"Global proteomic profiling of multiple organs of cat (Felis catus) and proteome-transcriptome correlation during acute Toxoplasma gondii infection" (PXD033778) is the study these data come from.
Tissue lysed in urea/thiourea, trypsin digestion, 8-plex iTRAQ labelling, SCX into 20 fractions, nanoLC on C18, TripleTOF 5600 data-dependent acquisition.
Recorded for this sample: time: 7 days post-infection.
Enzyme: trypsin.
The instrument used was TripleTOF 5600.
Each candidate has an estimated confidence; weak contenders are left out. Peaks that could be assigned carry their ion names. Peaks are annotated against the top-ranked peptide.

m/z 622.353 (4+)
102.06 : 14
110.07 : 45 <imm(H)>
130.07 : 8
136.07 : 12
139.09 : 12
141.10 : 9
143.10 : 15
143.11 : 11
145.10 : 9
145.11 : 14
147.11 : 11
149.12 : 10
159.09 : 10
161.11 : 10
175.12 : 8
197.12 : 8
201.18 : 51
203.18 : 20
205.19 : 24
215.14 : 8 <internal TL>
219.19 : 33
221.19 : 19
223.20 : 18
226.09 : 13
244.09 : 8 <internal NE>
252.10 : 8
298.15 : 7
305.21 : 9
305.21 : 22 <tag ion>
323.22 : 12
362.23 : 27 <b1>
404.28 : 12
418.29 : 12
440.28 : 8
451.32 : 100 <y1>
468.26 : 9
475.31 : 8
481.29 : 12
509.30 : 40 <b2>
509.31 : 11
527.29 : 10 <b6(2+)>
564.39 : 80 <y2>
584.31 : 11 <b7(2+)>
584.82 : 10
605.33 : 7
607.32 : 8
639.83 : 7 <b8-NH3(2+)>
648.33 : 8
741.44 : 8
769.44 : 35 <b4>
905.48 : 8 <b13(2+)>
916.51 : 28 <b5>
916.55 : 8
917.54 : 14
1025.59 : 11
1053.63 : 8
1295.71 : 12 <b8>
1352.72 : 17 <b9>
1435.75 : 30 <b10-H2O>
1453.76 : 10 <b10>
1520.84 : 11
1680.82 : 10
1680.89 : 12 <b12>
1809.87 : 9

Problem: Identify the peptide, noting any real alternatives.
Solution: [iTRAQ8plex]-GFLFFHNQGTLNEIIK[iTRAQ8plex] [99%]

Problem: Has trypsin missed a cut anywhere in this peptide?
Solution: Zero missed sites.

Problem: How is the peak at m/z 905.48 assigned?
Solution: m/z 905.48 = b13(2+); the first 13 residues (GFLFFHNQGTLNE), charge 2+.

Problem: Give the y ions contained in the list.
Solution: y1 and y2.